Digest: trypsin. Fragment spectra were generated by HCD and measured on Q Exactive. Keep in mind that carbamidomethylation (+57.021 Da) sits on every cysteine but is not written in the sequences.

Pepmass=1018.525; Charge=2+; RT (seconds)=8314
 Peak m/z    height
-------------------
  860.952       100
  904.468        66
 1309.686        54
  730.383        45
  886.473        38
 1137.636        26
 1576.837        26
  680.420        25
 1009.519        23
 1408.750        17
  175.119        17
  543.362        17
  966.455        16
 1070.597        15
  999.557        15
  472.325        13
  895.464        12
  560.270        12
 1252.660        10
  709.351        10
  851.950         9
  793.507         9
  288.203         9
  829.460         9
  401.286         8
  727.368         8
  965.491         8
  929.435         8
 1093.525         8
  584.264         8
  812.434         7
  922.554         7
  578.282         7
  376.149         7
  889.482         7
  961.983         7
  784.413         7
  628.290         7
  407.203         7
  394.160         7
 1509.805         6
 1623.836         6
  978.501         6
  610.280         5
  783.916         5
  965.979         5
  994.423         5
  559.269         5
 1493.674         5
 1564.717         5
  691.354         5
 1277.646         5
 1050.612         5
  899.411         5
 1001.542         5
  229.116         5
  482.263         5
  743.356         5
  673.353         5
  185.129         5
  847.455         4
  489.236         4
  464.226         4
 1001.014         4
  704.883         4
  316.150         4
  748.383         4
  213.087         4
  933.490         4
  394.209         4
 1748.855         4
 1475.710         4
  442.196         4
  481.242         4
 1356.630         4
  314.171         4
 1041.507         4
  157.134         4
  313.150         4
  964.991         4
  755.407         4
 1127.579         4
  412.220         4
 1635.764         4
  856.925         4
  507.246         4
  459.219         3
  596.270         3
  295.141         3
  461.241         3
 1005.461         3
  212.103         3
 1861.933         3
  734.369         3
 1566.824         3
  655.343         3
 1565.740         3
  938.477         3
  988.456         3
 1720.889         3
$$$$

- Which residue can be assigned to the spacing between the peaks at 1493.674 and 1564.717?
  Taking the difference yields 71.043, in agreement with alanine (A), residue mass 71.037.

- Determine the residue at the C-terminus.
  Arginine (R).

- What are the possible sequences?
  1. IDSPGGTVGDSQEIHAALLR	very high, 99%

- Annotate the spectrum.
  175.12	y1
288.20	y2
401.29	y3
472.33	y4
543.36	y5
680.42	y6
793.51	y7
922.55	y8
1050.61	y9
1137.64	y10
1252.66	y11
1309.69	y12
655.34	y12^2
1408.75	y13
704.88	y13^2
1509.81	y14
755.41	y14^2
1566.82	y15
783.92	y15^2
1623.84	y16
812.43	y16^2
1720.89	y17
860.95	y17^2
904.47	y18^2
961.98	y19^2
229.12	b2
316.15	b3
628.29	b7
727.37	b8
899.41	b10
1356.63	b14
1493.67	b15
1564.72	b16
1635.76	b17
1748.86	b18
1861.93	b19
851.95	y17-18^2
895.46	y18-18^2
610.28	b7-18
709.35	b8-18
1009.52	precursor-18^2
157.13	internal AL-28
185.13	internal AL
212.10	internal PGG
313.15	internal PGGT
412.22	internal PGGTV
784.41	y15^2 isotope

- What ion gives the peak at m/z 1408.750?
  Ion y13 is the peak at m/z 1408.750: the last 13 residues (VGDSQEIHAALLR), charge 1+.